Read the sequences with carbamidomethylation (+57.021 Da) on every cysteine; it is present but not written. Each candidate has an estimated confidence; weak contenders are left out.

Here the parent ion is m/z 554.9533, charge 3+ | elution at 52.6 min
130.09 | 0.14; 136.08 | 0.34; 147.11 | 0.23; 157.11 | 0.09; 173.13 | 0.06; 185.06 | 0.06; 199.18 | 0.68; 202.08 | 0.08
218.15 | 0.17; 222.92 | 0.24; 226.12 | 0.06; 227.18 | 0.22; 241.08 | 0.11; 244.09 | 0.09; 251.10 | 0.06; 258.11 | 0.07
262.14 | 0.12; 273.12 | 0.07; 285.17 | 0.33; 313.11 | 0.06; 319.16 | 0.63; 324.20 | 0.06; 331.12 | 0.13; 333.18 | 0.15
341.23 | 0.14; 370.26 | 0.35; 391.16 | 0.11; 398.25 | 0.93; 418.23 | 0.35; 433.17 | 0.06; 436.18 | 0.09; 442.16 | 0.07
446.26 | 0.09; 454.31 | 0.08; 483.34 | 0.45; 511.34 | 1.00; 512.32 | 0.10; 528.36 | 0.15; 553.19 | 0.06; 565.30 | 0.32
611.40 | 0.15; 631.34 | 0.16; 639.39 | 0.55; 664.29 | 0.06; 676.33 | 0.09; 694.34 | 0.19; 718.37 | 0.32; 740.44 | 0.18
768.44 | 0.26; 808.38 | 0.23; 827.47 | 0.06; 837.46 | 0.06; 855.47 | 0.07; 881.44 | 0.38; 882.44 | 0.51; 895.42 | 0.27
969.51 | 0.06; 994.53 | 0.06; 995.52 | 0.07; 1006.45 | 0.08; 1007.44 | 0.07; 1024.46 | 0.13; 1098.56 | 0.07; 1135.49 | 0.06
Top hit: RQLLQESNEFVGDK [99%]
PTMs: none
Protein match: Triosephosphate isomerase, cytosolic (KK1_013950, A0A151SUT3)
Protein positions: 100-113
Organism: Cajanus cajan
Neutral mass: 1661.838 Da
Annotated peaks:
ion	m/z
y1-NH3+	130.09
y1+	147.11
int LL-CO	199.18
int SN	202.08
int LL	227.18
int NE	244.09
int QE	258.11
y2+	262.14
b2+	285.17
int ESN-H2O	313.11
y3+	319.16
int ESN	331.12
a3+	370.26
int NEF	391.16
b3+	398.25
y4+	418.23
a4+	483.34
b4+	511.34
y5+	565.30
a5+	611.40
b5+	639.39
y6-H2O+	676.33
y6+	694.34
a6+	740.44
b6+	768.44
y7+	808.38
a7+	827.47
b7-H2O+	837.46
b7+	855.47
y8+	895.42
b8+	969.51
y9-H2O+	1006.45
y9-NH3+	1007.44
y9+	1024.46
b9+	1098.56
y10-NH3+	1135.49

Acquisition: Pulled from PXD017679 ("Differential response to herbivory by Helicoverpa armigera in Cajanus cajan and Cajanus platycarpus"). This one is from Cajanus cajan. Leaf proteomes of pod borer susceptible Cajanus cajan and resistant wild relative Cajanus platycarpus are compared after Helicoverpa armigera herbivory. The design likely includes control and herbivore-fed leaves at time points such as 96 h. Digestion of the proteins employed trypsin. The instrument in this experiment was Q Exactive HF.